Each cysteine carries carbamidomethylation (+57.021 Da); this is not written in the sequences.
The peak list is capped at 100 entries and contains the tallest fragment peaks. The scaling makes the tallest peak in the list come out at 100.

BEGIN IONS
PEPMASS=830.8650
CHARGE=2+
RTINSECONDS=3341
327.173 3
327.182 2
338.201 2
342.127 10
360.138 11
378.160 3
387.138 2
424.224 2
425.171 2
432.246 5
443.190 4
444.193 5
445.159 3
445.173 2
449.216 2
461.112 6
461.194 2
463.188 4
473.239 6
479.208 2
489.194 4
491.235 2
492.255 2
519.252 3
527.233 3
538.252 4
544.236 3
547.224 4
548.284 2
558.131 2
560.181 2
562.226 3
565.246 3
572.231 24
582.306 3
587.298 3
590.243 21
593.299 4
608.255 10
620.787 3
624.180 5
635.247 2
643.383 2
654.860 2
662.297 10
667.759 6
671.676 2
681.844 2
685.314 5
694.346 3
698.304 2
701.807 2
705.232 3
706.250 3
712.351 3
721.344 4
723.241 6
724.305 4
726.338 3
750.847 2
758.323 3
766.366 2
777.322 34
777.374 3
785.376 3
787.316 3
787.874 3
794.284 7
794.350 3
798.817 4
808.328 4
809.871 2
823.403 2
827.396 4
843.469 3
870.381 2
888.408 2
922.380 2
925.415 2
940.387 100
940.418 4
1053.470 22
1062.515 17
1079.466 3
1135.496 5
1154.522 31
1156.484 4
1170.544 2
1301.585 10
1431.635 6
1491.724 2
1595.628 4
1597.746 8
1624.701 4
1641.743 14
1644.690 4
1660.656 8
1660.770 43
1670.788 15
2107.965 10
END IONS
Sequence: ETEFTIYDDDDVAK
Certainty: 99%
Chemical formula: C72H105N15O30
Error: +0.2 ppm
Bond coverage: 7 of 13
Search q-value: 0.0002
Protein match: Proteasome subunit alpha type (psma1, A0A6P6MFR9)
Marked peaks:
940.387 → y8
777.322 → y7
1154.522 → y10
1053.470 → y9
590.243 → b5-H2O
360.138 → b3
608.255 → b5
1301.585 → y11
342.127 → b3-H2O
662.297 → y6
461.112 → int. DDDD
432.246 → y4
489.194 → b4-H2O
721.344 → b6
527.233 → y9 2+
922.380 → y8-H2O

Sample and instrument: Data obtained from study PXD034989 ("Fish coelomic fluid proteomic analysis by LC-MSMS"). The study characterises the proteome of rainbow trout coelomic fluid and looks for proteins that explain why salmonid eggs stay viable after ovulation. Coelomic fluid from three salmonid species was compared with ovarian fluid from non-salmonid fishes. Rainbow trout coelomic fluid was also fractionated by gel filtration and anion exchange, and the fractions that preserved egg viability were analysed. The protease here was trypsin. Acquired on timsTOF Pro.